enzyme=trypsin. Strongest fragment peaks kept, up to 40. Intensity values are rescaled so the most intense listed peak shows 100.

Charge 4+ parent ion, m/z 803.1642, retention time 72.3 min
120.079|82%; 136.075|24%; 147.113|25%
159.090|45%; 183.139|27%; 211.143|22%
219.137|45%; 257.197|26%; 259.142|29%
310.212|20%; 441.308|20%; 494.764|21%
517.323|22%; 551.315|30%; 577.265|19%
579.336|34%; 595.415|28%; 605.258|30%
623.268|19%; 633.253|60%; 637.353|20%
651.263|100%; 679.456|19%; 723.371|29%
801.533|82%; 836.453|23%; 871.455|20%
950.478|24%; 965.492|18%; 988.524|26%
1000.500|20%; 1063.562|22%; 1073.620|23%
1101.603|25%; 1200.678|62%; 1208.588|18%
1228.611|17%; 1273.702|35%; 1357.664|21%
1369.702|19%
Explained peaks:
| m/z | ion |
|---|---|
| 147.113 | y1 |
| 551.315 | y5 |
| 723.371 | y7 |
| 836.453 | y8 |
| 965.492 | y9 |
| 1208.588 | y11 |
| 1000.500 | y30+++ |
| 211.143 | b2 |
| 988.524 | b11 |
| 494.764 | b11++ |
| 1101.603 | b12 |
| 1200.678 | b13 |
| 310.212 | internal PLV |
| 136.075 | immonium Y |
| 159.090 | immonium W |
ID: LPLVGGHEGAGIVVAMGENVTGWEIGDYAGIK [90%]
PTMs: none
Chemical formula: C144H225N37O44S
Error: +1.6 ppm
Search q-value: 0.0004